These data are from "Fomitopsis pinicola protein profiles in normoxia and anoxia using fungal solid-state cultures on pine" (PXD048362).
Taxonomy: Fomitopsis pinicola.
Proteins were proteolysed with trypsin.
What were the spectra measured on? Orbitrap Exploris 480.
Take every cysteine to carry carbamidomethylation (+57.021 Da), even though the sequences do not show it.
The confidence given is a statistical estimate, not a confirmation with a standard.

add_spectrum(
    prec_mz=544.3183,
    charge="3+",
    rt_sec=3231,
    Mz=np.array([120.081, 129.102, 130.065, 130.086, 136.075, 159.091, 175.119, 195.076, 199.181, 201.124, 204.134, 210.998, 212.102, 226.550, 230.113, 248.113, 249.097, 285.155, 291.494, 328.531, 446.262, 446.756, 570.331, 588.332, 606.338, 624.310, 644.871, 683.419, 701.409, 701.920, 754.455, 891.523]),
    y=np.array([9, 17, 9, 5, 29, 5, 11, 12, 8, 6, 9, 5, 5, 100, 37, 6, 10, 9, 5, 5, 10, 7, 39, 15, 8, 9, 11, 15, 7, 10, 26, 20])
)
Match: TQIINGLHALPGQIR, 99%
Formula: C72H123N23O20 | Monoisotopic mass: 1629.9315 Da | Mass error: +1.0 ppm | Share of listed intensity explained: 43% | Bonds covered: 8 of 14 | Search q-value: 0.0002 | Order not fixed by the main ion series: T1-Q2, G6-L7, L10-I14
Assignments: 175.12 = y1; 212.10 = b2-H2O; 230.11 = b2; 285.16 = internal ING; 446.26 = y8++; 570.33 = b5; 588.33 = y11++; 644.87 = y12++; 683.42 = y6; 701.41 = y13++; 754.46 = y7; 891.52 = y8